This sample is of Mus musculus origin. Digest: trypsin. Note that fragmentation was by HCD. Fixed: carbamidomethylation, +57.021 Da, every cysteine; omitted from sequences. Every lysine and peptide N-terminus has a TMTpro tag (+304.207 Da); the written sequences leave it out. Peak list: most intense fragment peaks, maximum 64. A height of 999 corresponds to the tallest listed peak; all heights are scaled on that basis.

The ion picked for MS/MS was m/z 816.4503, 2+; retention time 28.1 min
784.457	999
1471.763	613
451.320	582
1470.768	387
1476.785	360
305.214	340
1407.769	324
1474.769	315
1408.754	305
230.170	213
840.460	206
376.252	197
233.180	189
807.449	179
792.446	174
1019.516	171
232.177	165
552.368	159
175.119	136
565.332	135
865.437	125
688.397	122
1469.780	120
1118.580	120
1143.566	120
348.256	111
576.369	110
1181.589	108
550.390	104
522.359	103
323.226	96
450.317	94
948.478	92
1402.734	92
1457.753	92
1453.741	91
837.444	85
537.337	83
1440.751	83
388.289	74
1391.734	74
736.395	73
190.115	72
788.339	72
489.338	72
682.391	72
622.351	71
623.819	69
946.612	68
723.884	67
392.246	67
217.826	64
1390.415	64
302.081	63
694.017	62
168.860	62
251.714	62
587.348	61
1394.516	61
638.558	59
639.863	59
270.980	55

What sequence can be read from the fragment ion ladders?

Given a precursor m/z of 816.4503 and a charge of 2+, the neutral mass equals 1630.886 Da.

y series, read from the C-terminus, beginning at water plus a proton (19.018):
y1 451.320: +432.302 = K(+304.21)
y2 522.359: +71.039 = A
y3 682.391: +160.032 = C(+57.02)
y5 840.460: +158.069 = a gap that may be A + S, or G + T (this step gives no order)
y ion 1143.566: +303.106 = a stretch of undetermined residues
From the final y ion to the full peptide (MH+): 488.33 = a gap that may be A + L/I, after taking off the terminal +304.21 (this step gives no order)

b-ion series, N-terminus onward, starting at 1.007 (a proton):
b1 376.252: +375.245 = A with the terminal +304.21
b2 489.338: +113.086 = L/I
b3 576.369: +87.031 = S
b5 792.446: +216.077 = a gap that may be D + T, or E + S (this step gives no order)
b ion 1181.589: +389.143 = a stretch of undetermined residues
(MH+ - H2O) less the final b ion: 432.29 = K(+304.21)

From these steps alone: ALS<gap 216.077><gap 158.069>CAK. Read L as L or I.

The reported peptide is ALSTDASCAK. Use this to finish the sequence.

216.077 Da is TD, whose residues add up to 216.075.
158.069 Da is AS, whose residues add up to 158.069.
The peptide's calculated mass is 1630.885 Da.

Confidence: 0.99
Assigned peaks:
ion	m/z
y(1)	451.32
cleaved tag	305.21
y(5)	840.46
b(1)	376.25
parent-H2O++	807.45
b(5)	792.45
y(8)	1143.57
a(1)	348.26
b(3)	576.37
b(9)	1181.59
y(2)	522.36
b(2)	489.34
y(3)	682.39